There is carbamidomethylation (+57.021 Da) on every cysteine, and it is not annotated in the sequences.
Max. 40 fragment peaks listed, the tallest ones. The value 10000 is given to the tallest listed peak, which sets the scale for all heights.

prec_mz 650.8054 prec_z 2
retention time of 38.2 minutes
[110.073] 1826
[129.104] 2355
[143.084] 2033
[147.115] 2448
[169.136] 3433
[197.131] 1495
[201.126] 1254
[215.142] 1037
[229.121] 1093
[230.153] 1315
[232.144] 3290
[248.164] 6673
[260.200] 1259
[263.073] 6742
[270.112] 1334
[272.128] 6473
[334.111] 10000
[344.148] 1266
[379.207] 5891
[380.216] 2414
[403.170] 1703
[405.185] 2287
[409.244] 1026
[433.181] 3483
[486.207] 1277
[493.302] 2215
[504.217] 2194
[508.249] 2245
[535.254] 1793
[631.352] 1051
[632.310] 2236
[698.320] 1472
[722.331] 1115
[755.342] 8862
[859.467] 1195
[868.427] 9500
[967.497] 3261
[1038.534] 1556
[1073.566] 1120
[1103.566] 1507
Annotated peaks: 232.144 = y2 +GR | 535.254 = y5 +STD | 698.320 = y6 +Y | 755.342 = y7 +G | 868.427 = y8 +L | 967.497 = y9 +V | 1038.534 = y10 +A | 263.073 = b2 +M(ox)D | 334.111 = b3 +A | 433.181 = b4 +V | 270.112 = b3-CH4SO | 405.185 = a4
Best candidate: M(ox)DAVLGYSTDGR 0.99
Formula: C53H85N15O21S; Precursor mass error: +15.2 ppm; Backbone bonds with an ion: 7 of 11; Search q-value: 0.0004; Observed mass: 1299.596 Da

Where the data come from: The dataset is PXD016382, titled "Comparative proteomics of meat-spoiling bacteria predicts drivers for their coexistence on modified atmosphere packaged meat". The sample: material: bacterial cells; medium: meat simulation medium; time: exponential growth phase. Proteins were subjected to digestion with trypsin. Mass spectrometer Q Exactive HF-X, fragmentation HCD.